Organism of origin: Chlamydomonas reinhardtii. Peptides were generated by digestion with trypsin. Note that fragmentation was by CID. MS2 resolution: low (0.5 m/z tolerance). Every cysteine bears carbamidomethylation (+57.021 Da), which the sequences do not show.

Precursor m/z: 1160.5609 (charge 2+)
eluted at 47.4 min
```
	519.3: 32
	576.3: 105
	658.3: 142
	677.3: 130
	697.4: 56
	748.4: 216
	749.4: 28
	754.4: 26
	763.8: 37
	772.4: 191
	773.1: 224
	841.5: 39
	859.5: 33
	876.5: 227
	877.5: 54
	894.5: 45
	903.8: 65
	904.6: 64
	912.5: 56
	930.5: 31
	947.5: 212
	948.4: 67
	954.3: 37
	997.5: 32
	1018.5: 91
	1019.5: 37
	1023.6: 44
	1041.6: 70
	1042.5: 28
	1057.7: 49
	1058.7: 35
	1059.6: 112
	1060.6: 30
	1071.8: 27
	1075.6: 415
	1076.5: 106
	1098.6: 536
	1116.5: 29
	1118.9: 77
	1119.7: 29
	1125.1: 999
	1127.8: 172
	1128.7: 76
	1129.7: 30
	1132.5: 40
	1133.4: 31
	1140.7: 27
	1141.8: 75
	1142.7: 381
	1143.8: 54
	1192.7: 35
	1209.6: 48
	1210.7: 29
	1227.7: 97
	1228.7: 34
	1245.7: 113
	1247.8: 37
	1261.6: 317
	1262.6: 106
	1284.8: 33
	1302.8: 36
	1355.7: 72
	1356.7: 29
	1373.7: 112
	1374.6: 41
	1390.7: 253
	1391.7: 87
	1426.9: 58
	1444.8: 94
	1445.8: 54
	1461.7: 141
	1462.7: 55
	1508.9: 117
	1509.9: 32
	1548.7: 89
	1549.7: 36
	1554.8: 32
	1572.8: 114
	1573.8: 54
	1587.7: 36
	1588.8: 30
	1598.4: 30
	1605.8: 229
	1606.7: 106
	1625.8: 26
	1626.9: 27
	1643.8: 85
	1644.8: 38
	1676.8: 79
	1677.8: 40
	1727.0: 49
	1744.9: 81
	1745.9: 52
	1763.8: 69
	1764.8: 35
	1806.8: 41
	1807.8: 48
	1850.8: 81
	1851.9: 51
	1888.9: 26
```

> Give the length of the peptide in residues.
24 residues.

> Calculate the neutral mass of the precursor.
The expression (m/z − 1.00728) × 2 evaluates to 2319.107 Da.

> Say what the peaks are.
y(23)++ at 1125.1 | y(11) at 1075.6 | y(12) at 1261.6 | y(13) at 1390.7 | y(16) at 1605.8 | y(8) at 876.5 | y(7) at 748.4 | y(9) at 947.5 | b(9) at 772.4 | y(14) at 1461.7 | y(6) at 677.3 | b(17) at 1572.8 | b(13) at 1245.7 | b(12) at 1059.6 | b(15) at 1373.7 | y(11) 13C at 1076.5 | y(16) 13C at 1606.7 | y(12) 13C at 1262.6 | y(5) at 576.3 | b(13)-H2O at 1227.7 | b(16) at 1444.8 | y(10) at 1018.5 | y(15) at 1548.7 | y(13) 13C at 1391.7 | b(18) at 1643.8 | b(19) at 1744.9 | y(19) at 1850.8 | y(17) at 1676.8 | b(15)-H2O at 1355.7 | b(12)-H2O at 1041.6 | y(18) at 1763.8 | y(9) 13C at 948.4 | b(8)-H2O at 697.4 | b(11)-H2O at 912.5 | y(14) 13C at 1462.7 | b(16) 13C at 1445.8 | b(17) 13C at 1573.8 | y(8) 13C at 877.5 | y(19) 13C at 1851.9 | b(15) 13C at 1374.6 | y(17) 13C at 1677.8 | b(10)-H2O at 841.5 | b(18) 13C at 1644.8 | y(10) 13C at 1019.5 | b(14) at 1302.8 | y(16)-H2O at 1587.7 | y(15) 13C at 1549.7 | y(18) 13C at 1764.8 | b(13)-H2O 13C at 1228.7 | b(10) at 859.5 | y(4) at 519.3 | b(17)-H2O at 1554.8 | b(11) at 930.5 | b(12) 13C at 1060.6 | b(15)-H2O 13C at 1356.7 | y(7) 13C at 749.4 | b(12)-H2O 13C at 1042.5 | b(9)-H2O at 754.4 | b(21) at 1888.9 | b(18)-H2O at 1625.8

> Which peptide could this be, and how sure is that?
AATLLSSAGSAEWGAAQATGSEQR, probability 99%

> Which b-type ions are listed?
b9, b10, b11, b12, b13, b14, b15, b16, b17, b18, b19 and b21.

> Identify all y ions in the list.
y4, y5, y6, y7, y8, y9, y10, y11, y12, y13, y14, y15, y16, y17, y18, y19 and y23.

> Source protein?
Proteasome activator Blm10 mid region domain-containing protein (CHLRE_14g628702v5, A0A2K3CYI3), residues 1199 to 1222.